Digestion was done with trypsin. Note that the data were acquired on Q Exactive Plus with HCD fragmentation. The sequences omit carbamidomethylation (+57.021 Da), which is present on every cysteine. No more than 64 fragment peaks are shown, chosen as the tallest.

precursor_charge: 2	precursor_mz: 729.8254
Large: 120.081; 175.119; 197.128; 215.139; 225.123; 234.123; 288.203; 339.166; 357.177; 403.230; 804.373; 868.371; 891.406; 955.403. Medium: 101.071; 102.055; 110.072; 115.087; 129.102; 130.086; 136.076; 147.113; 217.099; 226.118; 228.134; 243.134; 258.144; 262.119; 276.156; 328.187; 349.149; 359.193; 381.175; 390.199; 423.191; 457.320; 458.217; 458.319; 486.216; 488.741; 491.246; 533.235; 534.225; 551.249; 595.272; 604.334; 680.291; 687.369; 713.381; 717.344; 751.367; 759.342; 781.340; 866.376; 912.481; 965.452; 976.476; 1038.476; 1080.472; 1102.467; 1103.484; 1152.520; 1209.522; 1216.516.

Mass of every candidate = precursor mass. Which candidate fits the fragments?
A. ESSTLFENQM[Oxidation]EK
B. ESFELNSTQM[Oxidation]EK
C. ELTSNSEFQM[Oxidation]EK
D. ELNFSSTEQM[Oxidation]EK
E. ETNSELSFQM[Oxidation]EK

Candidate D. Looking at matched b and y ions, we get 4 for A, 4 for B, 6 for C, 12 for D and 4 for E.

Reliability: 99%
Peak identities: b3-H2O at 339.17 | a2 at 215.14 | y8 at 955.40 | y8-CH4SO at 891.41 | y7 at 868.37 | imm. F at 120.08 | b2-H2O at 225.12 | internal-NF-CO at 234.12 | y7-CH4SO at 804.37 | b3 at 357.18 | y1-H2O at 129.10 | b2 at 243.13 | y3 at 423.19 | y1 at 147.11 | a1 at 102.06 | y9-CH4SO at 1038.48 | y6 at 781.34 | y9 at 1102.47 | internal-NF at 262.12 | y5 at 680.29 | y6-CH4SO at 717.34 | y4 at 551.25 | y2-H2O at 258.14 | y10-CH4SO at 1152.52 | y10 at 1216.52 | y4-NH3 at 534.23 | y1-NH3 at 130.09 | internal-LN at 228.13 | y3-CH4SO at 359.19 | y2 at 276.16 | imm. Q at 101.07 | y4-H2O at 533.24 | internal-NFS at 349.15